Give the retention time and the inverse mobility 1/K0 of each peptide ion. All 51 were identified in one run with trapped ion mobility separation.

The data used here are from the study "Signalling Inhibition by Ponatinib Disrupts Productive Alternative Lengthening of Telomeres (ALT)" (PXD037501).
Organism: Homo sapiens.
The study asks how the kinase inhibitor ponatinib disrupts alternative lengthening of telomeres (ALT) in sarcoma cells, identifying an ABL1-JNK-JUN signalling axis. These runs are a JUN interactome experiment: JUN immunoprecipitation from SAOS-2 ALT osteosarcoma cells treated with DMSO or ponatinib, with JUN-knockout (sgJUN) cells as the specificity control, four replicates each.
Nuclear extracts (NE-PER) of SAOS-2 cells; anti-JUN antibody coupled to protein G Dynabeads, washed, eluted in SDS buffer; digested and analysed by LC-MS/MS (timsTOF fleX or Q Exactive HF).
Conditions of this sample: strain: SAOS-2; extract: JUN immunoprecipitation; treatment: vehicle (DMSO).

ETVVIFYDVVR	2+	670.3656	73.8	0.907
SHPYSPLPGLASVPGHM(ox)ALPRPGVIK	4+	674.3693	54.8	0.930
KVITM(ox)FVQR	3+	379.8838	21.5	0.688
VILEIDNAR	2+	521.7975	36.9	0.828
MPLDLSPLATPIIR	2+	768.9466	80.3	0.991
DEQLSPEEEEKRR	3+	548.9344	13.1	0.753
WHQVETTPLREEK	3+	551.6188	19.8	0.811
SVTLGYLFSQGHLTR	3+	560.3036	63.7	0.843
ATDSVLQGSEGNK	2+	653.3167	15.8	0.858
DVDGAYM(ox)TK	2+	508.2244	13.6	0.788
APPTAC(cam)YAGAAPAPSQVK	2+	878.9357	29.9	1.025
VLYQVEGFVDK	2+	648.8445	52.8	0.919
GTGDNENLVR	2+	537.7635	14.3	0.803
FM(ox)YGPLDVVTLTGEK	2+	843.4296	76.7	1.030
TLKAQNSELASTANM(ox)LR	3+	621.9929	29.9	0.889
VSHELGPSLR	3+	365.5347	18.0	0.703
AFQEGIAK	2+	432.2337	17.1	0.734
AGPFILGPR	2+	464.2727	44.6	0.746
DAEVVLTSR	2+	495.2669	26.4	0.797
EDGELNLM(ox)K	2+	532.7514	22.0	0.811
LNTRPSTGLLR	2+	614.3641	23.1	0.916
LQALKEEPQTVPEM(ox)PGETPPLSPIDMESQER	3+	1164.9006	63.6	1.040
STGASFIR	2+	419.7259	19.6	0.733
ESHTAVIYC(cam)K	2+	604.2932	13.6	0.839
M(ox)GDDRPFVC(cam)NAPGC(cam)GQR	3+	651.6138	22.3	0.764
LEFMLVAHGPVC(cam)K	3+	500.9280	53.3	0.781
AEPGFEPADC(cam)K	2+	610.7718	21.7	0.868
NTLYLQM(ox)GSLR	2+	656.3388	36.7	0.934
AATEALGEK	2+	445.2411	11.2	0.748
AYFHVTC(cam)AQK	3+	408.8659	18.3	0.719
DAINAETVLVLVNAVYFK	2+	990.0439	92.3	1.226
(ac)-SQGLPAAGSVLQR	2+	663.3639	54.6	0.988
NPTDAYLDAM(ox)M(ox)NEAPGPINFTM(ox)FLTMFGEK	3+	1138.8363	90.9	1.059
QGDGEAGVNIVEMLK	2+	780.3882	69.9	1.016
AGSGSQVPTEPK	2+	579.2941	13.2	0.846
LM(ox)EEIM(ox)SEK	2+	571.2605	15.6	0.845
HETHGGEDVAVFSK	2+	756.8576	16.1	0.958
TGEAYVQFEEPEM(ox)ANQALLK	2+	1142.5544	63.6	1.174
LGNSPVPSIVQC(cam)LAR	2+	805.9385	69.5	1.000
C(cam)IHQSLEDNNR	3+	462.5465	11.3	0.711
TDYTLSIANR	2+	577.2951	35.8	0.846
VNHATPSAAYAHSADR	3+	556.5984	12.0	0.828
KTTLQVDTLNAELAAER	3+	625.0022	47.2	0.812
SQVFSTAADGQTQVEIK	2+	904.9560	41.6	1.047
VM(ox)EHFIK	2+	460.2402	13.4	0.787
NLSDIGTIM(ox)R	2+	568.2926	33.1	0.819
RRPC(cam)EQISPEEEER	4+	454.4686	13.0	0.754
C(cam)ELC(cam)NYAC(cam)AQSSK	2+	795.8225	23.2	0.973
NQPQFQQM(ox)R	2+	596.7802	12.9	0.833
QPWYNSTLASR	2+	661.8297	36.7	0.942
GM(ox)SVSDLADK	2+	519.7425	18.4	0.785